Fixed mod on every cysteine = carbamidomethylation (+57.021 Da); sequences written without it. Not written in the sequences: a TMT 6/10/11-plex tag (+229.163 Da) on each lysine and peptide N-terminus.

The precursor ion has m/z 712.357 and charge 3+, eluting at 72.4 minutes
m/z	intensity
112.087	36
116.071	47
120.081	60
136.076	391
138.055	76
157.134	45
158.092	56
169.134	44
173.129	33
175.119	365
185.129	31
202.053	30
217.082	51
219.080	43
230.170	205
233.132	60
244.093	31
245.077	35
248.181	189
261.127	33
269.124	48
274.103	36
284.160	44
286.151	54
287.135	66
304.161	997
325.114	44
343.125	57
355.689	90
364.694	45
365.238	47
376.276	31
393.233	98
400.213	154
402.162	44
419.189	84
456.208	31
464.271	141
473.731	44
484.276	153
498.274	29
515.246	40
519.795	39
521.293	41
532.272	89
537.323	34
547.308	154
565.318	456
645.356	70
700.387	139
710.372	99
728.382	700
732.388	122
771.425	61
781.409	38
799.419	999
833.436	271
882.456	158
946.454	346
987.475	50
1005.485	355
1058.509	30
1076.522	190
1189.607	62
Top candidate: YATYAM(+15.99)LAGDTSILDER
Posterior probability: 0.99
Runners-up: nothing close
PTMs: oxidation on M6; Formula: C90[13C]4H148N21[15N]O32S; Theoretical neutral mass: 2134.0455 Da; Matched intensity: 85%; Cleavages seen: 15 of 16; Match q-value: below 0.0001; Protein match: Allophycocyanin beta chain (apcB, P06113); Protein positions: 91-107; Organism: Synechococcus sp.; Residues the ladder does not order: G9-D10
Annotation:
112.087	36	imm. R-NH3
116.071	47	none
120.081	60	none
136.076	391	imm. Y
138.055	76	none
157.134	45	int. LA-CO
158.092	56	y1-NH3
169.134	44	none
173.129	33	none
175.119	365	y1
185.129	31	int. LA
202.053	30	none
217.082	51	int. DT
219.080	43	int. AM(+15.99)
230.170	205	tag ion
233.132	60	int. M(+15.99)L-CO
244.093	31	int. AGD
245.077	35	int. DE
248.181	189	none
261.127	33	int. M(+15.99)L
269.124	48	none
274.103	36	int. GDT
284.160	44	none
286.151	54	y2-H2O
287.135	66	y2-NH3
304.161	997	y2
325.114	44	none
343.125	57	none
355.689	90	none
364.694	45	none
365.238	47	a1
376.276	31	none
393.233	98	b1
400.213	154	none
402.162	44	y3-NH3
419.189	84	y3
456.208	31	none
464.271	141	b2
473.731	44	none
484.276	153	none
498.274	29	none
515.246	40	y4-NH3
519.795	39	none
521.293	41	none
532.272	89	y4
537.323	34	a3
547.308	154	b3-H2O
565.318	456	b3
645.356	70	y5
700.387	139	a4
710.372	99	b4-H2O
728.382	700	b4
732.388	122	y6
771.425	61	a5
781.409	38	b5-H2O
799.419	999	b5
833.436	271	y7
882.456	158	b6-CH4SO
946.454	346	b6
987.475	50	y9-H2O
1005.485	355	y9
1058.509	30	y10-H2O
1076.522	190	y10
1189.607	62	y11

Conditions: Sample: Synechococcus elongatus PCC 7942 = FACHB-805. Conditions of this sample: strain: PCC 7942. Protein digestion was performed with trypsin. Run on Q Exactive HF.